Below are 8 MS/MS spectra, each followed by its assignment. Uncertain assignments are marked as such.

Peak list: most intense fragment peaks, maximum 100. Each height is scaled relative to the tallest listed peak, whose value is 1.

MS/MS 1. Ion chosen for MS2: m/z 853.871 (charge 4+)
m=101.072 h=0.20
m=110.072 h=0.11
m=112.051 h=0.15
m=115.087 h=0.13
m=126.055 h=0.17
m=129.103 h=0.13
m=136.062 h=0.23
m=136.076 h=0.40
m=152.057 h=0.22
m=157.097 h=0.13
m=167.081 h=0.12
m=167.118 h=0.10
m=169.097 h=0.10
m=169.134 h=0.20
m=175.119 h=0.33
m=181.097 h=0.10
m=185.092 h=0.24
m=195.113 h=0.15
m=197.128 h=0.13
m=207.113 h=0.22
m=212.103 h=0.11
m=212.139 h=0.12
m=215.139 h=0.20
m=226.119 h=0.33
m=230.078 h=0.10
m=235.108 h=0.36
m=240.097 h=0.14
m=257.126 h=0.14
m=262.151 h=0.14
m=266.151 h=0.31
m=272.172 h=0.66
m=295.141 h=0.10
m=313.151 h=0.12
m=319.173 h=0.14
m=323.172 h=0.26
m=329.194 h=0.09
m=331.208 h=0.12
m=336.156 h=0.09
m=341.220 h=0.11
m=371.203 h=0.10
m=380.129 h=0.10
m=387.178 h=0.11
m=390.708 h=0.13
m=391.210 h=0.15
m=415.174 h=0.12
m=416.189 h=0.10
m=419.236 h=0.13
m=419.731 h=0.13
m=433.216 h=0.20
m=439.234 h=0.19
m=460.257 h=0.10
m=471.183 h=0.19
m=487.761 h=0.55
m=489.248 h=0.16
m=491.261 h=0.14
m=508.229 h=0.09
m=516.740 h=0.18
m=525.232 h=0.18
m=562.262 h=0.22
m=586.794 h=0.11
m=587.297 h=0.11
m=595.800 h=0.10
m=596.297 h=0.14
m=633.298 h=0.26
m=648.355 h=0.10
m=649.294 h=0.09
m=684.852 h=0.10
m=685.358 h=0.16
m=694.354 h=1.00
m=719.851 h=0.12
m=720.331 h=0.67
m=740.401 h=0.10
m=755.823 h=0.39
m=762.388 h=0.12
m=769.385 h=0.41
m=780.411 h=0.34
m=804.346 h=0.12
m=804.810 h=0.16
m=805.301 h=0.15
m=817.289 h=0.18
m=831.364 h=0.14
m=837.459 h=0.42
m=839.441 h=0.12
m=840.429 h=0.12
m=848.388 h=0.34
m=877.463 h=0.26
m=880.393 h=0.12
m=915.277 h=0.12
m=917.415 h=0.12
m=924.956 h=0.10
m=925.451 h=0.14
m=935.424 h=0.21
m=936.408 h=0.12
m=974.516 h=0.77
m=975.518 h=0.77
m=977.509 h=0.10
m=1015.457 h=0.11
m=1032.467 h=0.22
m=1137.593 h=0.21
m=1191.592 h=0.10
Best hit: YATPPAPQPS(ph)TSRPPS(ph)GLDGQNPSQSAENGSR isolated at M+1, 20%; alternatively YATPPAPQPS(ph)TS(ph)RPPSGLDGQNPSQSAENGSR isolated at M+1, 15%; alternatively YATPPAPQPSTS(ph)RPPS(ph)GLDGQNPSQSAENGSR isolated at M+1, 15%; alternatively YATPPAPQPS(ph)T(ph)SRPPSGLDGQNPSQSAENGSR isolated at M+1, 10%
Measured neutral mass: 3411.455 Da (M+1 peak)
What each peak is (top candidate):
  101.072 imm Q
  136.076 imm Y
  175.119 y1
  207.113 a2
  235.108 b2
  262.151 y2
  266.151 internal PPA
  295.141 internal PSQ-H2O
  313.151 internal PSQ
  319.173 y3
  323.172 internal PQP
  336.156 b3
  416.189 y4-NH3
  491.261 internal PPAPQ
  508.229 y10-NH3^2+
  516.740 y10^2+
  562.262 y5
  633.298 y6
  720.331 y7
  831.364 y8-NH3
  848.388 y8
  917.415 y9-H2O
  935.424 y9
  1015.457 y10-NH3
  1032.467 y10

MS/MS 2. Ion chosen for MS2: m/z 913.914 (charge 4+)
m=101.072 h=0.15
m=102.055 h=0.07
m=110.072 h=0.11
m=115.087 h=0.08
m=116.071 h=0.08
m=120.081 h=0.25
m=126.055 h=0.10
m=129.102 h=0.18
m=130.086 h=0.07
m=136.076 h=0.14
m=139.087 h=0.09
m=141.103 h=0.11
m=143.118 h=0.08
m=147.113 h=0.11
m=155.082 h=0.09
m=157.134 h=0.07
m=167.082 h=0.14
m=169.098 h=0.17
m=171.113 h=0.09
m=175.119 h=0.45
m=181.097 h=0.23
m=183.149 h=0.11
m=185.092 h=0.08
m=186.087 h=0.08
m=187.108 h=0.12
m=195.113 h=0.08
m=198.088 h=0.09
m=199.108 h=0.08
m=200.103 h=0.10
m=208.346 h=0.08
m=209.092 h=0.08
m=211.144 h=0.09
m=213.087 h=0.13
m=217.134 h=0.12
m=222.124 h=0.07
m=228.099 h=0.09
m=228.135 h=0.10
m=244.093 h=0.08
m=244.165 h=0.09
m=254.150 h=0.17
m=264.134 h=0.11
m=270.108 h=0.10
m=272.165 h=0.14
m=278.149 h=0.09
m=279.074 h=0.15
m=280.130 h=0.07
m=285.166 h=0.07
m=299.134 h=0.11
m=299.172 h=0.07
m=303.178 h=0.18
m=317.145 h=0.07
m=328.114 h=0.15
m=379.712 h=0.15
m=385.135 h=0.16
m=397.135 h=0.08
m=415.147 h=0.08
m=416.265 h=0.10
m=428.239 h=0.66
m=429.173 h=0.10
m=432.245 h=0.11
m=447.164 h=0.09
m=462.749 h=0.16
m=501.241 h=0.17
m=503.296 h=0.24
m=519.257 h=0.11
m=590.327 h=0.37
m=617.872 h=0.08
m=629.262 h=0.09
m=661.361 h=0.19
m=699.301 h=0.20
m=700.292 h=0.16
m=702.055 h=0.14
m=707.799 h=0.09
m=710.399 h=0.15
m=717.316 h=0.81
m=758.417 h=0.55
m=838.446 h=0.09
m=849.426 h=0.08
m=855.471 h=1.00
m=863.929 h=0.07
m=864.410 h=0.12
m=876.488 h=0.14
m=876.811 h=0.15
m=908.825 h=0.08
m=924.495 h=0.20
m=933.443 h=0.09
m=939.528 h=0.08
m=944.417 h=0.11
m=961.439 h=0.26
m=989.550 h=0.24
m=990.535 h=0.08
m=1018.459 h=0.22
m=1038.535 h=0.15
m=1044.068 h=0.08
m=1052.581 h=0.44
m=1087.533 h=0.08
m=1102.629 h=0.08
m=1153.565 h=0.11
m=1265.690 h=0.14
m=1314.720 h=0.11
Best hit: QRTDTDPFGPDDSLTGSAILGGAQ(deam)DNS(ph)PPASSLQR, 45%; alternatively QRTDTDPFGPDDSLTGSAILGGAQDNS(ph)PPASSLQR isolated at M+1, 45%
Organism: Neurospora crassa | Measured neutral mass: 3651.627 Da
What each peak is (top candidate):
  101.072 a1
  120.081 imm F
  141.103 internal PA-CO
  143.118 internal LG-CO
  155.082 internal GP
  169.098 internal PA
  171.113 internal LG
  175.119 y1
  185.092 internal DP-CO
  186.087 internal GGA
  195.113 internal PP
  213.087 internal DP
  228.135 internal LGG
  270.108 internal GPD
  285.166 b2
  299.172 internal LGGA
  303.178 y2
  317.145 internal TGSA
  328.114 internal PDD
  379.712 y7^2+
  385.135 internal GPDD
  415.147 internal PDDS
  416.265 y3
  428.239 y8^2+
  462.749 y9-H3PO4^2+
  501.241 b4
  503.296 y4
  590.327 y5
  629.262 internal PFGPDD
  661.361 y6
  699.301 b6-H2O
  700.292 b6-NH3
  707.799 b13-H2O^2+
  717.316 b6
  758.417 y7
  838.446 y8-NH3
  855.471 y8
  924.495 y9-H3PO4
  933.443 a8
  944.417 b8-NH3
  961.439 b8
  1018.459 b9
  1038.535 y10-H3PO4
  1153.565 y11-H3PO4

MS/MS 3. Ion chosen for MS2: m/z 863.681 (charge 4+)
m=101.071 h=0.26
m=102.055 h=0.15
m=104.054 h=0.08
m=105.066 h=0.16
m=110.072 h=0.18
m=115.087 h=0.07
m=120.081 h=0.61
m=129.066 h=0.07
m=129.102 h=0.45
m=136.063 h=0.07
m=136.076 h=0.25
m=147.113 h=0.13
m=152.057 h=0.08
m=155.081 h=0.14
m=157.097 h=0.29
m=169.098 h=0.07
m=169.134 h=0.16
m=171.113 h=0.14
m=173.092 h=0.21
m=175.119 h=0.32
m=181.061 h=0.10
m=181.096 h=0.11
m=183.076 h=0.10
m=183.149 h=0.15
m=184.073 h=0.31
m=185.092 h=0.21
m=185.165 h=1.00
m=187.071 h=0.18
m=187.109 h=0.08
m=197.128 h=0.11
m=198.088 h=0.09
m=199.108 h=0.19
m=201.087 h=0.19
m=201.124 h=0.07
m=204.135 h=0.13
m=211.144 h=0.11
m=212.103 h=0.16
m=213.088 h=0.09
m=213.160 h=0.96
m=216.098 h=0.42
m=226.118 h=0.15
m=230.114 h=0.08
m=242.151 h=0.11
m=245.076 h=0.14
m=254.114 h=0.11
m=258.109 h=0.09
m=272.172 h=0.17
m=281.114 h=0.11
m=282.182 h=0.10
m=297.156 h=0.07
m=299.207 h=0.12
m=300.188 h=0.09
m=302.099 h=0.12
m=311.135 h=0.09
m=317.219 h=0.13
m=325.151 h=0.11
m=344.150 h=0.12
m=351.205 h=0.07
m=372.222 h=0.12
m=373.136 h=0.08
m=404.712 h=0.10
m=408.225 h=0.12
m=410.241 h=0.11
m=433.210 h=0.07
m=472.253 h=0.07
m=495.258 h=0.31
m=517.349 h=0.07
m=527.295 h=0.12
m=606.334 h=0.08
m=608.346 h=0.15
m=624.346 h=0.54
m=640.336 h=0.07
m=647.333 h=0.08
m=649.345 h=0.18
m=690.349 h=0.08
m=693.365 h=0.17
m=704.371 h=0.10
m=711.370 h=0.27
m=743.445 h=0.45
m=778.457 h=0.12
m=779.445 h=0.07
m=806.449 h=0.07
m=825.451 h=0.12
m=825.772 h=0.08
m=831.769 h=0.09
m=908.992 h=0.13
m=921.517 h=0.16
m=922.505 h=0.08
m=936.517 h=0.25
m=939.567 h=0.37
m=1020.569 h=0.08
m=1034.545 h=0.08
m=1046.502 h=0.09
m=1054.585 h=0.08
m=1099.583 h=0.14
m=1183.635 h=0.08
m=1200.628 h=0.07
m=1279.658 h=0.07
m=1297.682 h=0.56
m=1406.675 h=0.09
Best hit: SPPVTGTAPLVLQTGVGYAHGPMSPMIS(ph)PPASPR isolated at M+1, 90%
Theoretical neutral mass: 3449.6877 Da | Cleavages seen: 8 of 33 | Organism: Neurospora crassa | Measured neutral mass: 3450.695 Da (M+1 peak)
What each peak is:
  101.071 imm Q
  104.054 imm M
  110.072 imm H
  136.076 imm Y
  157.097 a2
  175.119 y1
  185.092 b2
  272.172 y2
  527.295 y5
  606.334 y6-H2O
  624.346 y6
  640.336 b7
  693.365 b8-H2O
  711.370 b8
  806.449 y8-H3PO4
  1020.569 b11
  1034.545 y10-H3PO4
  1046.502 y21-H3PO4^2+

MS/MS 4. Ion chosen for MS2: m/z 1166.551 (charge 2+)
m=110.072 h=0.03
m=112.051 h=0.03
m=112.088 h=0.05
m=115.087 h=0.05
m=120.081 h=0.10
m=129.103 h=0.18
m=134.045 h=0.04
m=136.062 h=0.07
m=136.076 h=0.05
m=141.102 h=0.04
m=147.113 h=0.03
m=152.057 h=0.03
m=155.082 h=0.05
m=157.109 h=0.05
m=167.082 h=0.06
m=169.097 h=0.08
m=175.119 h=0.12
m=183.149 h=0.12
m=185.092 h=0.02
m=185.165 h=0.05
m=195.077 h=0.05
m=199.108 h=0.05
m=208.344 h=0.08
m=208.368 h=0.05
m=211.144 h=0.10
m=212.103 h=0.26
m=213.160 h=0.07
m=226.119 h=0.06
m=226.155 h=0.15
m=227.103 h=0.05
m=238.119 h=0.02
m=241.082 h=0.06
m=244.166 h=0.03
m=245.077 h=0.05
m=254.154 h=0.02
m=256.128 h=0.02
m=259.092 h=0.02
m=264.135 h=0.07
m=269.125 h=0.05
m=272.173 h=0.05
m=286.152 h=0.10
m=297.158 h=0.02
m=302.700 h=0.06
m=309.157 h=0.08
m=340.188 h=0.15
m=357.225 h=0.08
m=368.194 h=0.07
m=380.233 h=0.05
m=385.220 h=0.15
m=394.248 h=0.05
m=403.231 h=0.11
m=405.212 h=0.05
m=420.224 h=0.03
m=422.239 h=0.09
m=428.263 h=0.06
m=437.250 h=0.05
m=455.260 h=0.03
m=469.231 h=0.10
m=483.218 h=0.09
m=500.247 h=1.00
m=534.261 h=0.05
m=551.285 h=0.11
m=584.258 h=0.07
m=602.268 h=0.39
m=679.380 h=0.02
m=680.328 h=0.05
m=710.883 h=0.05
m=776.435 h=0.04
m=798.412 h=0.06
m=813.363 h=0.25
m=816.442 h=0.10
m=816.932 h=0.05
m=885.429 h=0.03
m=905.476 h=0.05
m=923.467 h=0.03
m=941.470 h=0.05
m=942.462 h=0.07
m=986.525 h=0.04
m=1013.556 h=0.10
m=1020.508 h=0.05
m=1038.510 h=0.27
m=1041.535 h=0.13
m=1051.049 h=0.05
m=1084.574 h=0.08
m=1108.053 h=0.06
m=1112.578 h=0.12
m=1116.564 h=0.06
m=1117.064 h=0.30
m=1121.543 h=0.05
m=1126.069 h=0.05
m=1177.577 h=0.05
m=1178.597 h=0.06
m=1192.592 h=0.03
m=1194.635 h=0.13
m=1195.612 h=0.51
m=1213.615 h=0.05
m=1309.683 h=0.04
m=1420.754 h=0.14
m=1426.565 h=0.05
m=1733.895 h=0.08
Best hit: REVN(deam)GGLAS(ph)GVATPKPNPLEED isolated at M+1, 90%
Theoretical neutral mass: 2330.0791 Da | Cleavages seen: 8 of 21 | Organism: Neurospora crassa | Measured neutral mass: 2331.087 Da (M+1 peak)
What each peak is:
  112.088 imm R-NH3
  134.045 y1
  183.149 internal PL-CO
  199.108 internal TP
  211.144 internal PL
  212.103 internal PN
  226.155 internal PK
  241.082 internal EE-H2O
  245.077 y2-H2O
  259.092 internal EE
  269.125 b2-NH3
  286.152 b2
  309.157 internal PNP
  340.188 internal PLE
  357.225 a3
  368.194 b3-NH3
  385.220 b3
  422.239 internal PNPL
  437.250 internal PKPN
  469.231 internal PLEE
  483.218 b4-NH3
  500.247 b4
  551.285 internal PNPLE
  584.258 y5-H2O
  602.268 y5
  680.328 internal PNPLEE
  710.883 b15-H3PO4^2+
  798.412 b8
  813.363 y7
  1020.508 y9-H2O
  1038.510 y9
  1117.064 prec-H3PO4^2+
  1121.543 y10-H2O
  1192.592 y11-H2O
  1195.612 b13-H3PO4
  1420.754 b15-H3PO4

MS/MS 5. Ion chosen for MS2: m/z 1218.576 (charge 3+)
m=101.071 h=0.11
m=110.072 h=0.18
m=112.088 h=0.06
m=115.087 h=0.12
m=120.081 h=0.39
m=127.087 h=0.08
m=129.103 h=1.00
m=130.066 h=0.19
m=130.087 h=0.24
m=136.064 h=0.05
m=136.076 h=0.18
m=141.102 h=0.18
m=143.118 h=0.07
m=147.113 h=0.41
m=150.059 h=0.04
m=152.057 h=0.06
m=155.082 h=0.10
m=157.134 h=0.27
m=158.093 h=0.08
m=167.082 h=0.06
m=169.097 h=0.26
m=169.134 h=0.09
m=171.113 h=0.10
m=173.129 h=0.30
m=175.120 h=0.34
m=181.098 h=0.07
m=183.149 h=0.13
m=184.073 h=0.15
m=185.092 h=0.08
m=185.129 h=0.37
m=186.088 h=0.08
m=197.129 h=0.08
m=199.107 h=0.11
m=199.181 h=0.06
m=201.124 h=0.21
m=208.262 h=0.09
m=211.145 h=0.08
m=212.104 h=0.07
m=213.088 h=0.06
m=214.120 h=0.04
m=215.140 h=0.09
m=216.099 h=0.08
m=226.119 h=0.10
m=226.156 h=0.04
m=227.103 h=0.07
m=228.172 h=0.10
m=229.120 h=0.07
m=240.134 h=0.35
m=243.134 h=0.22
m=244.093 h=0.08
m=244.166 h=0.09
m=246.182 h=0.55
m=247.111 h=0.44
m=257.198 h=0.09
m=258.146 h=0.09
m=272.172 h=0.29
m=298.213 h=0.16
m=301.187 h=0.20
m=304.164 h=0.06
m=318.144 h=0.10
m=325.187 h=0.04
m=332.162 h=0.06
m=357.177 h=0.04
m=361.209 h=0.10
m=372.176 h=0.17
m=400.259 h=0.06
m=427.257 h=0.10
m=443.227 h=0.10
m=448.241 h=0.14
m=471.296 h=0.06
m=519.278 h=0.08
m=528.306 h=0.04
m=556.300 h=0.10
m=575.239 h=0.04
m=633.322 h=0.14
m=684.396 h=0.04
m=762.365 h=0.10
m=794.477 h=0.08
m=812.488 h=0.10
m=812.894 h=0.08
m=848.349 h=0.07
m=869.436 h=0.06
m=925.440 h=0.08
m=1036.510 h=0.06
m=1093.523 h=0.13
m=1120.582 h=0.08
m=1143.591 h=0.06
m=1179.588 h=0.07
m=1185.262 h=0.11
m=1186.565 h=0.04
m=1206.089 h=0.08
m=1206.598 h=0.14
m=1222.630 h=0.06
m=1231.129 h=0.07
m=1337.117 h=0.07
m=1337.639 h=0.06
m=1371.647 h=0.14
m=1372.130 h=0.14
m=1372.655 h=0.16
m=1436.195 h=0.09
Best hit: AILEEKKS(ph)FDASAANVRPFSESTPAYENASDVK isolated at M+2, 70%; alternatively AILEEKKS(ph)FDASAAN(deam)VRPFSESTPAYENASDVK isolated at M+1, 10%; alternatively AILEEKKSFDASAANVRPFSEST(ph)PAYENASDVK isolated at M+2, 5%
Organism: Neurospora crassa | Measured neutral mass: 3652.706 Da (M+2 peak)
What each peak is (top candidate):
  112.088 imm R-NH3
  120.081 imm F
  129.103 y1-H2O
  130.087 y1-NH3
  136.076 imm Y
  147.113 y1
  157.134 a2
  185.129 b2
  228.172 y2-H2O
  246.182 y2
  298.213 b3
  332.162 internal PFS
  357.177 internal STPA
  361.209 y3
  372.176 internal LEE
  427.257 b4
  448.241 y4
  519.278 y5
  528.306 a5
  556.300 b5
  633.322 y6
  684.396 b6
  762.365 y7
  794.477 b7-H2O
  812.488 b7
  1093.523 y10
  1185.262 prec-H3PO4^3+
  1206.089 y23^2+
  1206.598 y23^2+ isotope
  1231.129 b23-H3PO4^2+
  1337.117 y25^2+
  1371.647 y26-H3PO4^2+

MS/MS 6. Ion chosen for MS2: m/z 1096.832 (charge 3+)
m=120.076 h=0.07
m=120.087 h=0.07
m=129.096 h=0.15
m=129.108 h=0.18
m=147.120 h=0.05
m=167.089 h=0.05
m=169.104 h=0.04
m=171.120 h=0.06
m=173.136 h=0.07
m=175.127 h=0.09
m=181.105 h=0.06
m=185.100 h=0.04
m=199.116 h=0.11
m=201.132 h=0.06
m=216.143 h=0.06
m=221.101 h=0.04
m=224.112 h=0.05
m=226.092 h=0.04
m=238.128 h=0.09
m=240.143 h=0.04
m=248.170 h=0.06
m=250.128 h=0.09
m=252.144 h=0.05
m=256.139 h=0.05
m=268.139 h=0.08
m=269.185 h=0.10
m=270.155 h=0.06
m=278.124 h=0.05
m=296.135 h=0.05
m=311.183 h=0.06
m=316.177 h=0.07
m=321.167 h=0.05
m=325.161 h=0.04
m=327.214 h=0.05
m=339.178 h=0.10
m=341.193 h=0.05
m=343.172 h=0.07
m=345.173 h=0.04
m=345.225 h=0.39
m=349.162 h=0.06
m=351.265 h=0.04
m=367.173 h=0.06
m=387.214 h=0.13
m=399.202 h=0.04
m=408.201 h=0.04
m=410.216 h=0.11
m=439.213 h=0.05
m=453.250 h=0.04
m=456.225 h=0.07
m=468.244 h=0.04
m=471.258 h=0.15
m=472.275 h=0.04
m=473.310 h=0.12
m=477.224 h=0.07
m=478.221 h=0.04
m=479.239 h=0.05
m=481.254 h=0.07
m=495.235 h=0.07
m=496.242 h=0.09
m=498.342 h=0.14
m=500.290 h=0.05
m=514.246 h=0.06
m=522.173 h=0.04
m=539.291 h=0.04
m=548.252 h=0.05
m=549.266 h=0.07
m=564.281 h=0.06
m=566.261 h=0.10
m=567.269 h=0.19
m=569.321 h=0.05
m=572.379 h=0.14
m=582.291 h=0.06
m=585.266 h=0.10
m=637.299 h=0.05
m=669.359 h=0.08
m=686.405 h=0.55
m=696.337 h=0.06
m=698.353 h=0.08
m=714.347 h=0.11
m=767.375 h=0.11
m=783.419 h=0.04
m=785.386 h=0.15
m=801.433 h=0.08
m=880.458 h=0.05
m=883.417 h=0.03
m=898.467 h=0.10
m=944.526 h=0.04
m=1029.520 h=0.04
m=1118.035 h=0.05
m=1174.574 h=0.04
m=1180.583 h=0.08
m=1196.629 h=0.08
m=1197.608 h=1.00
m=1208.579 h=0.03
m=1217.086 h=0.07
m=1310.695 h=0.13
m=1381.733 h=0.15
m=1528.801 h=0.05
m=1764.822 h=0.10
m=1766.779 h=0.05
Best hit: S(ph)SSPTAAATPTPSASKPSSGFDDDAWDVKPTK isolated at M+2, 40%; alternatively SSS(ph)PTAAATPTPSASKPSSGFDDDAWDVKPTK isolated at M+2, 5%; alternatively SSSPTAAAT(ph)PTPSASKPSSGFDDDAWDVKPTK isolated at M+2, 5%
Measured neutral mass: 3287.474 Da (M+2 peak)
What each peak is (top candidate):
  473.310 y4
  572.379 y5
  944.526 y8
  1118.035 y21^2+
  1174.574 y10
  1208.579 y23-NH3^2+
  1217.086 y23^2+
  1764.822 y16

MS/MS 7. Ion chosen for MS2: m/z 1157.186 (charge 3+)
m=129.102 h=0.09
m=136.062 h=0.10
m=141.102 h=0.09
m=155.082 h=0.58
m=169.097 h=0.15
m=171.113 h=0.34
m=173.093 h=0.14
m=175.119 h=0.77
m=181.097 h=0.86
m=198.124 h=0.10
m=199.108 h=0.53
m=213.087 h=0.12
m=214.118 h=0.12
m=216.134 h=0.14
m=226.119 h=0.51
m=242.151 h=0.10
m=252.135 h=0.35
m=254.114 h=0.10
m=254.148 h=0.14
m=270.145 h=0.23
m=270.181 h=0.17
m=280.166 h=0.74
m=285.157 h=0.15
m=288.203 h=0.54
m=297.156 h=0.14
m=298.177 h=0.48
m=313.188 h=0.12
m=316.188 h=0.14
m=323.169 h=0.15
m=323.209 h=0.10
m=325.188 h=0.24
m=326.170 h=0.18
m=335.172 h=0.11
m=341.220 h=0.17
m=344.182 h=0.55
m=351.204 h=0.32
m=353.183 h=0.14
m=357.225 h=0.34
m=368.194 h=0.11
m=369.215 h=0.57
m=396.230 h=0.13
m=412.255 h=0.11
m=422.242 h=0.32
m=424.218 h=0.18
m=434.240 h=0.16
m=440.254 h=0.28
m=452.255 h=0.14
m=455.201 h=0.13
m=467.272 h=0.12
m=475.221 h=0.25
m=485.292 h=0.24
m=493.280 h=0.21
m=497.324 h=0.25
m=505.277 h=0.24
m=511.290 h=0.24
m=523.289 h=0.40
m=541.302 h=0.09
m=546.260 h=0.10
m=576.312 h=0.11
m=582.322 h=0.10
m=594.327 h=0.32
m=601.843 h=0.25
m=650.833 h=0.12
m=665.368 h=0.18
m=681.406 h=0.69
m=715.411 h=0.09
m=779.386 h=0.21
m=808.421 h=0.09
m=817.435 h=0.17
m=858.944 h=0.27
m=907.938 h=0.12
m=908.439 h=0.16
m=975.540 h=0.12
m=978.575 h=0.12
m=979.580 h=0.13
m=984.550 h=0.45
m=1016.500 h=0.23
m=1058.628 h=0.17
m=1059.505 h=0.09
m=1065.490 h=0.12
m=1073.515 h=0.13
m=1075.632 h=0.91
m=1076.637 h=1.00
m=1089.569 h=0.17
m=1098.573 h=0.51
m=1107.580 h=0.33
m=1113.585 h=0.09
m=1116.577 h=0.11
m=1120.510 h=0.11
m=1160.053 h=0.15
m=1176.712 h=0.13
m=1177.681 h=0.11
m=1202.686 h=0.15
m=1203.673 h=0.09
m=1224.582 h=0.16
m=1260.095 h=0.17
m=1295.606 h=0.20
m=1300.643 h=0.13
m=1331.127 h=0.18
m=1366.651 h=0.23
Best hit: ATAPTVAAAAEATDEADAEQADARPQS(ph)PVQS(ph)IR isolated at M+1, 90%
Theoretical neutral mass: 3467.5243 Da | Cleavages seen: 6 of 32 | Organism: Neurospora crassa | Measured neutral mass: 3468.536 Da (M+1 peak)
What each peak is:
  155.082 b2-H2O
  173.093 b2
  175.119 y1
  214.118 internal AAA
  216.134 a3
  226.119 b3-H2O
  242.151 internal VAA
  252.135 internal TAP-H2O
  270.145 internal TAP
  280.166 internal PTV-H2O
  285.157 internal AAAA
  288.203 y2
  298.177 internal PTV
  313.188 internal VAAA
  323.169 b4-H2O
  325.188 internal PVQ
  357.225 y3-H3PO4
  369.215 internal APTV
  424.218 b5-H2O
  440.254 internal PTVAA
  455.201 y3
  485.292 y4-H3PO4
  511.290 internal PTVAAA
  523.289 b6-H2O
  541.302 b6
  594.327 b7-H2O
  650.833 y11-H3PO4^2+
  665.368 b8-H2O
  681.406 y6-H3PO4
  779.386 y6
  907.938 y16-H3PO4^2+
  908.439 y16-H3PO4^2+ isotope
  1065.490 y19-H3PO4^2+
  1073.515 y9-H3PO4
  1300.643 y11-H3PO4

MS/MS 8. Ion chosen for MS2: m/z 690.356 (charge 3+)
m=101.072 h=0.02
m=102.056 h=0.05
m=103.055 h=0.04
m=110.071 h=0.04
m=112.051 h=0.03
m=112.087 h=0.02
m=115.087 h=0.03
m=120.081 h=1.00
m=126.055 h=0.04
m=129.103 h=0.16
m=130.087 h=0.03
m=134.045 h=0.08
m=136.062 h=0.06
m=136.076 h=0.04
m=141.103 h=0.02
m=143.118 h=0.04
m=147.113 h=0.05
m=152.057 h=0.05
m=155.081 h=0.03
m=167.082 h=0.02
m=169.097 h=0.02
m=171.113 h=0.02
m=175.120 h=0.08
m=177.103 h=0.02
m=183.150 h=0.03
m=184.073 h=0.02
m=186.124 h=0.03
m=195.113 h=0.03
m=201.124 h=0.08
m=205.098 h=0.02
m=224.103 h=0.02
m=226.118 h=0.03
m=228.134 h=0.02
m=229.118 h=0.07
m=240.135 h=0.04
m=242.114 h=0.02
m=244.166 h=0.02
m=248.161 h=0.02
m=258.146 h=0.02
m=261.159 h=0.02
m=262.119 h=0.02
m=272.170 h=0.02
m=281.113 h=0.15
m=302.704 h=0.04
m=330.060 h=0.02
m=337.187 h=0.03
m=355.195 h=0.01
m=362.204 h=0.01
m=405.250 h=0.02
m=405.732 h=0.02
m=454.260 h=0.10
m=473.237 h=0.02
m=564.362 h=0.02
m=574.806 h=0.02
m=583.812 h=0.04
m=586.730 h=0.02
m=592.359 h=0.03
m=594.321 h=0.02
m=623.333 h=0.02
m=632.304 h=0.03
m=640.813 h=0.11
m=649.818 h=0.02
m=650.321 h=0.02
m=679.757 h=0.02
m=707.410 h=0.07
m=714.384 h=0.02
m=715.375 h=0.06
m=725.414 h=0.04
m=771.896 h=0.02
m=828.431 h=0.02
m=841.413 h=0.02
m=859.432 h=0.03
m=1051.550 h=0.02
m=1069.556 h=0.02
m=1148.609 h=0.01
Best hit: SPGSLIGLPPPLGS(ph)PQQNTK isolated at M+1, 80%; alternatively S(ph)PGSLIGLPPPLGSPQQNTK isolated at M+1, 5%
Organism: Neurospora crassa | Measured neutral mass: 2068.046 Da (M+1 peak)
What each peak is (top candidate):
  101.072 imm Q
  129.103 y1-H2O
  130.087 y1-NH3
  147.113 y1
  167.082 b2-H2O
  224.103 b3-H2O
  242.114 b3
  248.161 y2
  362.204 y3
  473.237 y4-NH3
  574.806 y11-H3PO4^2+
  594.321 b7-H2O
  623.333 y12-H3PO4^2+
  707.410 b8-H2O
  715.375 y6
  725.414 b8
  841.413 y8-H3PO4
  1051.550 y10-H3PO4
  1148.609 y11-H3PO4

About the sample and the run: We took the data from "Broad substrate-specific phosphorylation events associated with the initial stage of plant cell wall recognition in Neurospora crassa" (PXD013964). In terms of species, the sample is from Neurospora crassa. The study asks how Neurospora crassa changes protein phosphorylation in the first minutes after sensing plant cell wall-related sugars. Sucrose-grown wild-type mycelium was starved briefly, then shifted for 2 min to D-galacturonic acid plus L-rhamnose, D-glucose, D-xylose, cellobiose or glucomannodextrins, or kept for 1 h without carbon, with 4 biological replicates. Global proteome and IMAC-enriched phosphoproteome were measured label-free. Peptides were generated by digestion with trypsin. Spectra were acquired on Q Exactive.